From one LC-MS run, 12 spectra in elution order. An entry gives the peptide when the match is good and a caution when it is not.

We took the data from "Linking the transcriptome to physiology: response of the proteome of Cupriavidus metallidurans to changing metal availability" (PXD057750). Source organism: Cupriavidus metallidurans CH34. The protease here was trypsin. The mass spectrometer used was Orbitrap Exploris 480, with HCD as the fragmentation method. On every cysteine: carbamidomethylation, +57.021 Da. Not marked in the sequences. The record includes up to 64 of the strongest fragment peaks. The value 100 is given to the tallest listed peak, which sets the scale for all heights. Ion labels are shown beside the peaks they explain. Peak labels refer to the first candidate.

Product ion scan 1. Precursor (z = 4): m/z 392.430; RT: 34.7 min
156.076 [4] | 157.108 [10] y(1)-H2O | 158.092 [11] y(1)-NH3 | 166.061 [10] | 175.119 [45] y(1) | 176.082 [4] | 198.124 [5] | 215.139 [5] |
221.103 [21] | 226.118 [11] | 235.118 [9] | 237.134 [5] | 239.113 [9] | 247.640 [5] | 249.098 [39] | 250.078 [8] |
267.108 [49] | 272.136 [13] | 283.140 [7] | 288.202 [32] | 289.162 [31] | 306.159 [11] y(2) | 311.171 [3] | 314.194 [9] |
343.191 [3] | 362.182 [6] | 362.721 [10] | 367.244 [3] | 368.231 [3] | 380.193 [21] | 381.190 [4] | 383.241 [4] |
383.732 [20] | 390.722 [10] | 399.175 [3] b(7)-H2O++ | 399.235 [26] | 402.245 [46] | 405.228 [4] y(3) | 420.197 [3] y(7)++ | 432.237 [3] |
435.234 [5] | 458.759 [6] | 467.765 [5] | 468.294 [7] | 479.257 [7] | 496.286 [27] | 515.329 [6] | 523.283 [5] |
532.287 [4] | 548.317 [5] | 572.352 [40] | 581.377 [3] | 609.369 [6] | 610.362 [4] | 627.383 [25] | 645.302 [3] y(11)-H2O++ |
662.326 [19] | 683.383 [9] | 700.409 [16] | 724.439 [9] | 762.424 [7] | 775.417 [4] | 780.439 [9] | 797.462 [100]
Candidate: VCHPHPSMSEVMR 0.90
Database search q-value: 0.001
Another precursor seems to contribute: IEHPQGLINR [z=3] - 289.162 y(2) | 380.193 b(3) | 402.245 y(3) | 515.329 y(4) | 572.352 y(5) | 662.326 b(6) | 700.409 y(6) | 797.462 y(7)

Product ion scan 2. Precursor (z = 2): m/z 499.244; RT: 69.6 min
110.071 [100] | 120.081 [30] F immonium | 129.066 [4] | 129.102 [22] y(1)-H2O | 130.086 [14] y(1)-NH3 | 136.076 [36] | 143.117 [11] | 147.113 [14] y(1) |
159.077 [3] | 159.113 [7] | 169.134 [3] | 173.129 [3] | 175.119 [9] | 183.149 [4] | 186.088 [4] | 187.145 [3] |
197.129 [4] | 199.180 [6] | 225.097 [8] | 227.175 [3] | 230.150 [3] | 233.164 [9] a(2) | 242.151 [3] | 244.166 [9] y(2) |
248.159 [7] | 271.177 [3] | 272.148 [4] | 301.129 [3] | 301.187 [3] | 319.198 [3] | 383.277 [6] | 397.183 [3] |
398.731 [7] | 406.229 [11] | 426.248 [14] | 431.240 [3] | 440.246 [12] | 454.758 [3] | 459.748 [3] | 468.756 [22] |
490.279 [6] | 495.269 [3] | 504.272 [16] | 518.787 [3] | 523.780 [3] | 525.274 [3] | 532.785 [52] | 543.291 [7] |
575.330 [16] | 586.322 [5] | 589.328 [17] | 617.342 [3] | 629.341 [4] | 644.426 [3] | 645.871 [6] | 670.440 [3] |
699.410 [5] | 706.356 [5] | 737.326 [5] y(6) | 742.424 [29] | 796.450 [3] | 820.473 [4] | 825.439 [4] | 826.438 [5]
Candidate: FLADCFPK 0.90
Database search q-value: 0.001

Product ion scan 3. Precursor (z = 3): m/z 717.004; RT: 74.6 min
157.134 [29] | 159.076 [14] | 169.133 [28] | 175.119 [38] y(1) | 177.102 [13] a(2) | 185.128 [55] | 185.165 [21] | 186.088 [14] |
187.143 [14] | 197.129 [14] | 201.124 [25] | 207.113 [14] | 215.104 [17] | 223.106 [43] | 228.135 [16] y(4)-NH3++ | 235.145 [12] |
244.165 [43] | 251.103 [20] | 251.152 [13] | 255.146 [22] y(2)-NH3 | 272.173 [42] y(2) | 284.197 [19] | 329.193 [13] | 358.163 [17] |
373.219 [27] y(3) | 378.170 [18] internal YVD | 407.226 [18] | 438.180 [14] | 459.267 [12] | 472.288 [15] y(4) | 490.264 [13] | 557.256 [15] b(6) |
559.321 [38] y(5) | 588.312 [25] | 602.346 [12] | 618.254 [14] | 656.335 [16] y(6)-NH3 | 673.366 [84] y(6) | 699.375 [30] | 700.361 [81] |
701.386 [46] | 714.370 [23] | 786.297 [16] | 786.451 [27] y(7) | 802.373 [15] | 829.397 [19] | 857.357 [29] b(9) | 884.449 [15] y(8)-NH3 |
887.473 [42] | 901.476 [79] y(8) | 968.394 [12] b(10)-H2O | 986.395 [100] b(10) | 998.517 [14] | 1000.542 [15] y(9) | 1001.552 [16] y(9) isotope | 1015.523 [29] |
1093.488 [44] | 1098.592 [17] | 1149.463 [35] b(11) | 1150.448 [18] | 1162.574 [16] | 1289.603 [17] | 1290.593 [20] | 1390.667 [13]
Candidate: GFGAHSNDAEYVDLNSVTPR 0.99
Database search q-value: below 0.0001

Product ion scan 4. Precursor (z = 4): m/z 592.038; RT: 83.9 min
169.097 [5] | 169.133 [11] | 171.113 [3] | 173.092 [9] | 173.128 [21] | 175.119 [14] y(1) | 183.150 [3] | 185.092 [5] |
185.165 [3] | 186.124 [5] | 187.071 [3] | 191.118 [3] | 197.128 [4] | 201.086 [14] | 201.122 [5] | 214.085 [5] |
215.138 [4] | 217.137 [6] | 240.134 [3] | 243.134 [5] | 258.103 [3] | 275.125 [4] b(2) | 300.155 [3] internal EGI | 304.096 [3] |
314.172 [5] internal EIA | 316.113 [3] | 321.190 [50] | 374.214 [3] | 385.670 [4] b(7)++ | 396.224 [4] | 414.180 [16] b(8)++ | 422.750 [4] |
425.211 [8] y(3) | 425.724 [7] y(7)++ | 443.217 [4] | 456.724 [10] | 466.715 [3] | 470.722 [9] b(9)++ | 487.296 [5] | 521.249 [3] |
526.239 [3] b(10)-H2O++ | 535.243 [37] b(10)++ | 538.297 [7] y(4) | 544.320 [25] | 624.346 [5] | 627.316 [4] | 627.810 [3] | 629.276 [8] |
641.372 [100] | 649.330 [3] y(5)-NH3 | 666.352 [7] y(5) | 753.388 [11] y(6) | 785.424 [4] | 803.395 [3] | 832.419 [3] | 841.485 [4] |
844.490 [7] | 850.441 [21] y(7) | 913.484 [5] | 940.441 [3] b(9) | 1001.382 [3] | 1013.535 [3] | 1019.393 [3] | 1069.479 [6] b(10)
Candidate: HHGTHAEGIEIAFDPSQISYR 0.99
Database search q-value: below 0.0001

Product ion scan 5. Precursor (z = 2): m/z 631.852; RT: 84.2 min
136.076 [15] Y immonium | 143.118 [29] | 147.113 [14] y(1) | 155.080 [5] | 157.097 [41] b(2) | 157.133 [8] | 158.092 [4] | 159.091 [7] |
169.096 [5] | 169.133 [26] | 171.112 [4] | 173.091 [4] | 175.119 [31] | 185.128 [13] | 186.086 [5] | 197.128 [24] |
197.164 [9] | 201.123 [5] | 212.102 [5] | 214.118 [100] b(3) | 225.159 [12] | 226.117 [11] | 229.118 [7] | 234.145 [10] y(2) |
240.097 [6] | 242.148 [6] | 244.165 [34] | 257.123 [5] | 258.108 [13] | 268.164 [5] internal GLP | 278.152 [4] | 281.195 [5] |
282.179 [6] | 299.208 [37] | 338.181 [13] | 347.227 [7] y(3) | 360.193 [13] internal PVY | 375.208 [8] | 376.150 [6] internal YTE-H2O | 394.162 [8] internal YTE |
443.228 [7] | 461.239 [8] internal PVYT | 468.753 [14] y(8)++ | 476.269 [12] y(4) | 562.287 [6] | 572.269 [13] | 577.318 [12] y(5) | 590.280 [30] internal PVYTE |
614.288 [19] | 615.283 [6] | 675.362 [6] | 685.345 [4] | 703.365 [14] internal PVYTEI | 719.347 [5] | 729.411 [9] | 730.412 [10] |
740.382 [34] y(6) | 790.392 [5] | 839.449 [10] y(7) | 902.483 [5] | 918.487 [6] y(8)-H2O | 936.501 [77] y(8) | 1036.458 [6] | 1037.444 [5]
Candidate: GVGLPVYTEISK 0.99
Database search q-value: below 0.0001

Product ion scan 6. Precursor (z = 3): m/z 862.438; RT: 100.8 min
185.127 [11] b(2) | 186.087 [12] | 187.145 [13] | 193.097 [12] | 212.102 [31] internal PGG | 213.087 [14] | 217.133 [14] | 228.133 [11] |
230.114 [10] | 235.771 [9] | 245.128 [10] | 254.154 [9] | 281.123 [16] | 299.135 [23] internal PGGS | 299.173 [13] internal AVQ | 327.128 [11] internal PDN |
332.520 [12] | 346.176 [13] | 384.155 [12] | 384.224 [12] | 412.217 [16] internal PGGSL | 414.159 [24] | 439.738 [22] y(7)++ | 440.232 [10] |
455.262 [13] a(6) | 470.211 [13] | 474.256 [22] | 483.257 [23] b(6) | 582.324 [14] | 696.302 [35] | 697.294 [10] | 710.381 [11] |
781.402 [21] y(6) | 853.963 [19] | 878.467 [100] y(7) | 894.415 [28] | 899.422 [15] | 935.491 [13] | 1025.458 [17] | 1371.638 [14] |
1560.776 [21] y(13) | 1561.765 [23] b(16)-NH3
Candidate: LAPGGSLAVQMPDNLNEPPHQLMR 0.60

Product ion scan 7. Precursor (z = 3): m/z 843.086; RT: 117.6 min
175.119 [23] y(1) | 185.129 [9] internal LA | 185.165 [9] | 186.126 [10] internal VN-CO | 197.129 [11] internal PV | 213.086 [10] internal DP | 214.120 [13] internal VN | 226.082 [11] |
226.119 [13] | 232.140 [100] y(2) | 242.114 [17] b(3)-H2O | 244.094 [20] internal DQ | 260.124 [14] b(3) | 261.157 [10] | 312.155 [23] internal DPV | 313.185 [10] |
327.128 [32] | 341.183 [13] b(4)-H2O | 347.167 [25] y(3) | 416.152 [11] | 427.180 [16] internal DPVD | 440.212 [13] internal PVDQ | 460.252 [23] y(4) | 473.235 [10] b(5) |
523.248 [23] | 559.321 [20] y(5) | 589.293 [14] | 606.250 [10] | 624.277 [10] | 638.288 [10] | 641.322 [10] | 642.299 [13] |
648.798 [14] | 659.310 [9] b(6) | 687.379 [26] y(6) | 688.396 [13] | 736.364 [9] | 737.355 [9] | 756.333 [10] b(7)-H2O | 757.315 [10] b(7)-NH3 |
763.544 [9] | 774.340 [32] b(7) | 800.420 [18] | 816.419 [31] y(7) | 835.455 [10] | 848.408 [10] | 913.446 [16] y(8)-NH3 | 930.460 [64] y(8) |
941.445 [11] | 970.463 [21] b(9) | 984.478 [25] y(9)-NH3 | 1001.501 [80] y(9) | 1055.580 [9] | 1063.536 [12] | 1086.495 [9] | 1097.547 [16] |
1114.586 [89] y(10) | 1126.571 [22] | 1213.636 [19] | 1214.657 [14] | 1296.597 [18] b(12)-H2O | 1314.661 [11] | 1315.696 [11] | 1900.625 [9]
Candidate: TGTVNWDPVDQTVLANEQVIDGR 0.99
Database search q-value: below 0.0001

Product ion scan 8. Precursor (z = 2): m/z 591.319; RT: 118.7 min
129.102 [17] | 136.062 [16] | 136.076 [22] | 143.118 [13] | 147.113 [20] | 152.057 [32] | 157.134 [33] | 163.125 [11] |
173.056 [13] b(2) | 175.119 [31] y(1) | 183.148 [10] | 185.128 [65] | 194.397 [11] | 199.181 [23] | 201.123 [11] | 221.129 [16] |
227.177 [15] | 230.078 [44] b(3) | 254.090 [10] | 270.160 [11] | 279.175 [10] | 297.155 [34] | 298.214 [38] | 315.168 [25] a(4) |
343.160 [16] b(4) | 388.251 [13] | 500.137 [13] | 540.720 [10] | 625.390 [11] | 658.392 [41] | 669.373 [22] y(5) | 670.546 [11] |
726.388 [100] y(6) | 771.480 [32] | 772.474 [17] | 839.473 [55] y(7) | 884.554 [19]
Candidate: GDGLIGFTVFR 0.99
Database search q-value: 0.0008

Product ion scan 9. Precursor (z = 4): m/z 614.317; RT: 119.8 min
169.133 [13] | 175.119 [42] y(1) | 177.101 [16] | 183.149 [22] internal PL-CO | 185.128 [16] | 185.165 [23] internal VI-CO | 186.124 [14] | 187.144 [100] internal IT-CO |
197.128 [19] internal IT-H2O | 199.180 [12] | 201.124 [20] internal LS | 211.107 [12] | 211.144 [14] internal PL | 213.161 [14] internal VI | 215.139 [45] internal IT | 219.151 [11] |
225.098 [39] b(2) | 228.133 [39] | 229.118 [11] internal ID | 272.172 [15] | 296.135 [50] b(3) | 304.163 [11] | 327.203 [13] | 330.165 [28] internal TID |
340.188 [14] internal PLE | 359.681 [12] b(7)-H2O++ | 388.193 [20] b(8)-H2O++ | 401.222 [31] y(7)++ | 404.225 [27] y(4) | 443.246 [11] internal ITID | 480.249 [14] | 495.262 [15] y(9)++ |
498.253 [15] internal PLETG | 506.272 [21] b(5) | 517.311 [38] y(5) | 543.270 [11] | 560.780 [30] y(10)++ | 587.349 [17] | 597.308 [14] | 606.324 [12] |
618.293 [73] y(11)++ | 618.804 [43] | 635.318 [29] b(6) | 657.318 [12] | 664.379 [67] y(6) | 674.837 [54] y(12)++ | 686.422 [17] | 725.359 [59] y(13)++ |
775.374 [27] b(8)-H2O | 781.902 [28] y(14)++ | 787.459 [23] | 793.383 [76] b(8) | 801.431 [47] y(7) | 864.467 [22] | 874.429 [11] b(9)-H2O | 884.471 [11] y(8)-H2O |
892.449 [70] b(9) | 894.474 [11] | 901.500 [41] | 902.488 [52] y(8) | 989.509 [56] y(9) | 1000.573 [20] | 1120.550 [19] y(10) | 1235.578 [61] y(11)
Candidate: SHAPLETGVITIDMSTHFLSAAR 0.99
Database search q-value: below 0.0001

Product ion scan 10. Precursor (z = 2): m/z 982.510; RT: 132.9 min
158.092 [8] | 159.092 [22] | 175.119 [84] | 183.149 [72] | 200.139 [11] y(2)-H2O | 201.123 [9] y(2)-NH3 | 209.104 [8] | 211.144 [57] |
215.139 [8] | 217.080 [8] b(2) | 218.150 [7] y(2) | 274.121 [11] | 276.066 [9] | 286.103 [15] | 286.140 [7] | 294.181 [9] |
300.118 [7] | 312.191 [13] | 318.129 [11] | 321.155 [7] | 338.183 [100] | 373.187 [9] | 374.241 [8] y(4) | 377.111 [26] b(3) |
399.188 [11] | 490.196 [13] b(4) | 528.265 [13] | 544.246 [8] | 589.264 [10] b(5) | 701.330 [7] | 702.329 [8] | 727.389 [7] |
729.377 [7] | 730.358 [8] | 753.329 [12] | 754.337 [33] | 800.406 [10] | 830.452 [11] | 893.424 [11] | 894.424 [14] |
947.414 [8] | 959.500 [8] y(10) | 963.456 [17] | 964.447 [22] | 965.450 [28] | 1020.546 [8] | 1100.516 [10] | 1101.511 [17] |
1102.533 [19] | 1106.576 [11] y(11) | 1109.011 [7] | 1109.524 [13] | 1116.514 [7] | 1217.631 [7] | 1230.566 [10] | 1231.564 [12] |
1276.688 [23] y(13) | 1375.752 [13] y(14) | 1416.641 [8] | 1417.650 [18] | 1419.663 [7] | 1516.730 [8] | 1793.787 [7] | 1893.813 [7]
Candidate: TDCLVVGLFEGQSLAGVAK 0.90
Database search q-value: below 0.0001

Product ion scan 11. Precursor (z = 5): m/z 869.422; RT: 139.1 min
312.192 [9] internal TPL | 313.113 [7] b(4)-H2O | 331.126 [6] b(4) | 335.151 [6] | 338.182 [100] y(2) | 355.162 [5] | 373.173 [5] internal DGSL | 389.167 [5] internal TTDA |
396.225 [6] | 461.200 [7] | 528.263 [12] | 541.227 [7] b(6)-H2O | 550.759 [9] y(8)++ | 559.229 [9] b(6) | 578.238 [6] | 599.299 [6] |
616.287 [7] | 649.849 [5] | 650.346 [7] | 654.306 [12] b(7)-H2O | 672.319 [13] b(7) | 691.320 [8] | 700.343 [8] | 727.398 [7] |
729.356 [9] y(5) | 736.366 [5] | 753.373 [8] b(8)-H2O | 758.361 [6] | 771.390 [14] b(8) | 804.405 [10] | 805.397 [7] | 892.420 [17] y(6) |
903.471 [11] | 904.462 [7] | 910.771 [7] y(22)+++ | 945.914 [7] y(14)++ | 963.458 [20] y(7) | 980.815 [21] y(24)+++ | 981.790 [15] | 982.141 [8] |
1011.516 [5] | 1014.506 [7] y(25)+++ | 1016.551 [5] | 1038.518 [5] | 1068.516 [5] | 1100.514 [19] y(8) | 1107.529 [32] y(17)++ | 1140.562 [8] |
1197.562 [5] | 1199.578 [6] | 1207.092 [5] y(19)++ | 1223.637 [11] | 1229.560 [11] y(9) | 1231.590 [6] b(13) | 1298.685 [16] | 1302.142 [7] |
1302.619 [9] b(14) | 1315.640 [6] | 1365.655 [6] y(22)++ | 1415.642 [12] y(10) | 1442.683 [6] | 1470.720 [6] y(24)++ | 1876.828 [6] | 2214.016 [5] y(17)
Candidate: ADGSLDLVSTSNAATPLTTDAKPLLTCDVWEHAYYIDYR 0.90
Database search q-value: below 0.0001
Another precursor seems to contribute: LVQNWVDGVEVAPGQIVLLENCR [z=3] - 335.151 y(2) | 578.238 y(4) | 691.320 y(5) | 804.405 y(6) | 903.471 y(7) | 1016.551 y(8) | 1298.685 y(11)

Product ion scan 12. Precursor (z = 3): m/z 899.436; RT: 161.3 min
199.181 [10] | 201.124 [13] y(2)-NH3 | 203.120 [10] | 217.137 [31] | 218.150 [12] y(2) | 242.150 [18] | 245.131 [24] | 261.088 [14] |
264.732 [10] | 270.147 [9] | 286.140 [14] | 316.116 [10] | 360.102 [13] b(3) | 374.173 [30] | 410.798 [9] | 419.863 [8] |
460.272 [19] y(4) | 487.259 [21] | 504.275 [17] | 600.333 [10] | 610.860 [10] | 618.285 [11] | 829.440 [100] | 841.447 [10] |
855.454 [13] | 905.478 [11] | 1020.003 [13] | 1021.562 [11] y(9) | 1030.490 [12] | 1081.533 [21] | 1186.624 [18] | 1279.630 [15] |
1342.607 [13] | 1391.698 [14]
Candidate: DEDGDVLGVTALEMETGEVYILEAK 0.60
Another precursor seems to contribute: IMEILSNATNVIAEGEVLQLLNM(+15.99)HDPEVTVER [z=4] - 245.131 b(2) | 374.173 b(3) | 487.259 b(4) | 504.275 y(4) | 829.440 y(7) | 1081.533 y(9) | 1342.607 y(11)